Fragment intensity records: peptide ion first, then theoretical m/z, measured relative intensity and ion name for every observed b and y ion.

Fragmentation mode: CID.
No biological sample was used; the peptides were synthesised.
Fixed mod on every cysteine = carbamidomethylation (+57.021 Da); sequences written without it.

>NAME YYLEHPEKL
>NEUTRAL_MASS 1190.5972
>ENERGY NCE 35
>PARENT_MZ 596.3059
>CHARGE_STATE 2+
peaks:
865.4778/1.00(y7+)  486.2922/0.64(y4+)  706.3195/0.49(b5+)  327.1339/0.49(b2+)  530.7585/0.40(b8++)  752.3937/0.31(y6+)
623.3511/0.27(y5+)  932.4149/0.21(b7+)  514.7742/0.19(y8++)  433.2425/0.16(y7++)  260.1969/0.12(y2+)  440.2180/0.11(b3+)
569.2606/0.11(b4+)  1028.5411/0.07(y8+)  1060.5098/0.05(b8+)  389.2395/0.03(y3+)  803.3723/0.02(b6+)  312.1792/0.01(y5++)
466.7111/0.01(b7++)  376.7005/0.01(y6++)

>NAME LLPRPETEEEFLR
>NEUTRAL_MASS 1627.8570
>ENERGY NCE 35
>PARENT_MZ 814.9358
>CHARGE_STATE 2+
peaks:
1149.5422/1.00(y9+)  693.3566/0.77(y5+)  1194.6001/0.40(b10+)  807.4723/0.40(b7+)  1065.5575/0.39(b9+)  564.3140/0.39(y4+)
923.4469/0.39(y7+)  701.8517/0.39(y11++)  936.5149/0.38(b8+)  435.2714/0.28(y3+)  706.4246/0.25(b6+)  1454.7526/0.24(b12+)
1341.6685/0.19(b11+)  480.3293/0.17(b4+)  575.2748/0.09(y9++)  822.3992/0.06(y6+)  577.3820/0.06(b5+)  1052.4895/0.04(y8+)
758.3937/0.04(y12++)  671.3379/0.03(b11++)  653.3253/0.03(y10++)  288.2030/0.02(y2+)  727.8799/0.02(b12++)  533.2824/0.02(b9++)
462.2271/0.01(y7++)  324.2282/0.01(b3+)  1402.6962/0.01(y11+)  404.2398/0.01(b7++)  227.1754/0.01(b2+)  1305.6433/0.01(y10+)

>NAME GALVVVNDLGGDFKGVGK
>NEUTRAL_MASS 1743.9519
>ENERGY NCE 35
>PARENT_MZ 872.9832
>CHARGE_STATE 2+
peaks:
864.4574/1.00(y9+)  1206.6113/0.63(y12+)  1305.6797/0.56(y13+)  977.5414/0.52(y10+)  635.3875/0.42(y6+)  752.4119/0.32(y15++)
1541.8323/0.28(b16+)  1404.7482/0.28(y14+)  440.2867/0.27(b5+)  702.8777/0.25(y14++)  1092.5684/0.24(y11+)  360.2242/0.24(y4+)
341.2183/0.23(b4+)  539.3552/0.18(b6+)  807.4359/0.17(y8+)  653.3435/0.17(y13++)  653.3981/0.17(b7+)  1110.5790/0.15(b12+)
768.4250/0.13(b8+)  750.4145/0.10(y7+)  1385.7423/0.07(b14+)  488.3191/0.06(y5+)  603.8093/0.05(y12++)  1257.6473/0.05(b13+)
938.5306/0.05(b10+)  1442.7638/0.04(b15+)  303.2027/0.03(y3+)  1598.8536/0.03(b17+)  1503.8165/0.02(y15+)  995.5520/0.02(b11+)
771.4197/0.02(b16++)  881.5091/0.02(b9+)  489.2744/0.02(y10++)  1616.9006/0.01(y16+)  693.3748/0.01(b14++)  844.4725/0.01(y17++)